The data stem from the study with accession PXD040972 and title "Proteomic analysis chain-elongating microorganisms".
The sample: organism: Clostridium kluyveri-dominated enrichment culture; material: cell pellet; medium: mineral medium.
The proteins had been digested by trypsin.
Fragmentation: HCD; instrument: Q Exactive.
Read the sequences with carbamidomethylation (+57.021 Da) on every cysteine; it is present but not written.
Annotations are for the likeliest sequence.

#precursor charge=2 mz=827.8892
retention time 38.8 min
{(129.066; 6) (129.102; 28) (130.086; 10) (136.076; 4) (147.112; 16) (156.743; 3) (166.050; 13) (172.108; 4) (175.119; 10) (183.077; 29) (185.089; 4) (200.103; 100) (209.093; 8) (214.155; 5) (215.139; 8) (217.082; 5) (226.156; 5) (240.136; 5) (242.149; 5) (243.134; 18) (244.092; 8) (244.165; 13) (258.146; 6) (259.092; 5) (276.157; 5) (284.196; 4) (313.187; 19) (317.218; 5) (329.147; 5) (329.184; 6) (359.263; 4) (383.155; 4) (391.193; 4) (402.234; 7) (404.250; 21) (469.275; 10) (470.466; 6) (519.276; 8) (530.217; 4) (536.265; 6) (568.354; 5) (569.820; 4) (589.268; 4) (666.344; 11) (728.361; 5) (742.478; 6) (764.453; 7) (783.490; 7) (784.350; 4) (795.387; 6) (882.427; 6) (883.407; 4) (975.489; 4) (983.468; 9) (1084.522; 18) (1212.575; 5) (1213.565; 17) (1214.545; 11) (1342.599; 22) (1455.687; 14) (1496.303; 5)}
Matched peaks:
m/z 147.112: y1 +K
m/z 276.157: y2 +E
m/z 404.250: y3 +K
m/z 519.276: y4 +D
m/z 666.344: y5 +F
m/z 795.387: y6 +E
m/z 882.427: y7 +S
m/z 983.468: y8 +T
m/z 1084.522: y9 +T
m/z 1213.565: y10 +E
m/z 1342.599: y11 +E
m/z 1455.687: y12 +I
m/z 200.103: b2 +AQ
m/z 313.187: b3 +I
m/z 129.102: y1-H2O
m/z 130.086: y1-NH3
m/z 258.146: y2-H2O
m/z 183.077: b2-NH3
m/z 172.108: a2
m/z 214.155: int(QI-CO)
m/z 215.139: int(IE-CO)
m/z 217.082: int(SE)
m/z 242.149: int(QI)
m/z 243.134: int(IE)
m/z 259.092: int(EE)
Interpretation: AQIEETTSEFDKEK (0.90)
PTMs: none
Chemical formula: C70H111N17O29
Calculated mass: 1653.7734 Da
Precursor error: -5.7 ppm
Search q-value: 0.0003
Neutral mass: 1653.764 Da
Order taken from the database: A1-Q2